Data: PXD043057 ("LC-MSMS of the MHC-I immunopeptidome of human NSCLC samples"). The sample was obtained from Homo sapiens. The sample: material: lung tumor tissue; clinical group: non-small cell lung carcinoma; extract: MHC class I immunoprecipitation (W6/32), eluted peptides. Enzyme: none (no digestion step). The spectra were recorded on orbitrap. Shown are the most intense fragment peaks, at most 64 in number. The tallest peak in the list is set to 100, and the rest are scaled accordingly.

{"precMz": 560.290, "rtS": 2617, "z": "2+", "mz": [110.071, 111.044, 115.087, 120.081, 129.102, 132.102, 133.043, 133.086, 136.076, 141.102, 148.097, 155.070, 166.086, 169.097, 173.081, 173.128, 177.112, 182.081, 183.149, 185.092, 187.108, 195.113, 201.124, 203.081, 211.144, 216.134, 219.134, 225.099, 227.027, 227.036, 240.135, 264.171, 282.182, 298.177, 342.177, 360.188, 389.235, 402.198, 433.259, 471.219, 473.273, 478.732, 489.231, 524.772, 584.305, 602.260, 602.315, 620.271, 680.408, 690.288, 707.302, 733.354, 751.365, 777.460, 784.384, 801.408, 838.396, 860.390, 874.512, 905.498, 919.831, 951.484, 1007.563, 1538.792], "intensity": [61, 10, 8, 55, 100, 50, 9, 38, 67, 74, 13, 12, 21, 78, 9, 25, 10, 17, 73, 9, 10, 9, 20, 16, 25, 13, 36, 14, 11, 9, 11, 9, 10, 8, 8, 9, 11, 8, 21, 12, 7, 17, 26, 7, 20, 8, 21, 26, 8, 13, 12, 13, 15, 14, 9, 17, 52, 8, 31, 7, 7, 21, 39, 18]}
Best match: APLSGSKEMSL (prob. 0.99)
PTMs: none; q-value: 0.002; Source protein: Pre-mRNA-splicing factor SLU7 (SLU7, O95391); Taxon: Homo sapiens
What each peak is: b2 (169.097) | a2 (141.102) | y8 (838.396) | y1 (132.102) | y2 (219.134) | y9 (951.484) | y2-H2O (201.124) | y7 (751.365) | y7-H2O (733.354) | b3 (282.182) | b3-H2O (264.171) | internal SGSK (360.188) | internal PLS (298.177) | internal GSKE (402.198) | y10(2+) (524.772)